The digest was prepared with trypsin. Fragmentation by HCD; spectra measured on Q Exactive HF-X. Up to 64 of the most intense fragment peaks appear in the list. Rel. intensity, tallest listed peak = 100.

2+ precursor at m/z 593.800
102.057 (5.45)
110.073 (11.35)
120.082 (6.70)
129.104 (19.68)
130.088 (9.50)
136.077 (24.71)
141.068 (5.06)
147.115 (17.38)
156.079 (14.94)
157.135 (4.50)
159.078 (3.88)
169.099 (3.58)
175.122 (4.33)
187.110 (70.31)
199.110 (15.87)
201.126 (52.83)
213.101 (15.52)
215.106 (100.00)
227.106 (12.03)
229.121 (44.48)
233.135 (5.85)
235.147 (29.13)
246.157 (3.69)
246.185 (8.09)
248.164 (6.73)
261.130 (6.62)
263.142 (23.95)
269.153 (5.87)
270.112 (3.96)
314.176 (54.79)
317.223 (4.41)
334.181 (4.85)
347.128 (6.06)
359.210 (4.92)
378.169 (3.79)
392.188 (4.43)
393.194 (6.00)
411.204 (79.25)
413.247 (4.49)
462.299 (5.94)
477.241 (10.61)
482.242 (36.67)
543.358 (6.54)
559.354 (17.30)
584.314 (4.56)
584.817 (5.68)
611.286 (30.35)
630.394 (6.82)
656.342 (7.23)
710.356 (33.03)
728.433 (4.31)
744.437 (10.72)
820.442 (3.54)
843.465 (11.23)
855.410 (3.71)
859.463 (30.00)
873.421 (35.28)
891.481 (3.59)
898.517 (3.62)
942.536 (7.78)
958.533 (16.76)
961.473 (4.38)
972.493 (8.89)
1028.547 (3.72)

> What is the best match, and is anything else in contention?
DVVYVEAPTGH
Match confidence: 99%

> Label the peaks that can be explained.
215.11 b2, 411.20 y4, 187.11 a2, 314.18 b3, 201.13 int(VE-CO), 229.12 int(VE), 482.24 y5, 873.42 y8, 710.36 y7, 611.29 y6, 235.15 int(VY-CO), 136.08 imm Y, 263.14 int(VY), 199.11 int(PT), 213.10 y2, 156.08 y1, 110.07 imm H, 477.24 b4, 972.49 y9, 393.19 y4-H2O, 102.06 imm E, 141.07 int(TG-H2O), 392.19 int(YVE), 159.08 int(TG), 855.41 y8-H2O, 169.10 int(AP)